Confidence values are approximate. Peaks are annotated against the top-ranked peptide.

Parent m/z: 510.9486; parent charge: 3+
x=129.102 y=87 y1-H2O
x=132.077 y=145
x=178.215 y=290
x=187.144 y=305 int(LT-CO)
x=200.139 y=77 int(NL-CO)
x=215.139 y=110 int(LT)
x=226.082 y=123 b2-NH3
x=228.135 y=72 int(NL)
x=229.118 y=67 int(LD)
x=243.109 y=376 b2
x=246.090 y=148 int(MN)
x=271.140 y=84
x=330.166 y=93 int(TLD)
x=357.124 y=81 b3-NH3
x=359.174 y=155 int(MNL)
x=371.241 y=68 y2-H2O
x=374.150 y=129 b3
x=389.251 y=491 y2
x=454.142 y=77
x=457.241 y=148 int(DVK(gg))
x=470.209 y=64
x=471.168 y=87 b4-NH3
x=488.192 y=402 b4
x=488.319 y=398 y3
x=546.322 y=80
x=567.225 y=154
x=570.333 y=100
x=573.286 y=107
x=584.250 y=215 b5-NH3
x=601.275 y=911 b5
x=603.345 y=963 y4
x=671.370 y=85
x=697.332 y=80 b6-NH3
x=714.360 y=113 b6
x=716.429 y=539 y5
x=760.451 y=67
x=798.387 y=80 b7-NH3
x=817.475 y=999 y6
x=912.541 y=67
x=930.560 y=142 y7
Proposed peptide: NQMNLLTLDVK(gg)K
Conf.: 0.98
Molecular formula: C65H115N19O21S; Explained intensity: 85%; Bond coverage: 9 of 11; Order not shown by the fragments: N1-Q2, K11-K12

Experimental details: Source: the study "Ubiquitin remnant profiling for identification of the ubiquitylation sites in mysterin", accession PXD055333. The sample material stems from Homo sapiens. Sample details: strain: HEK293T; material: cells; genotype: mysterin ATPase mutant (K2426A/K2775A) overexpression; extract: K-ε-GG ubiquitin remnant peptide enrichment. The digestion used trypsin. The instrument in this experiment was Orbitrap Fusion Lumos; ions were fragmented by HCD.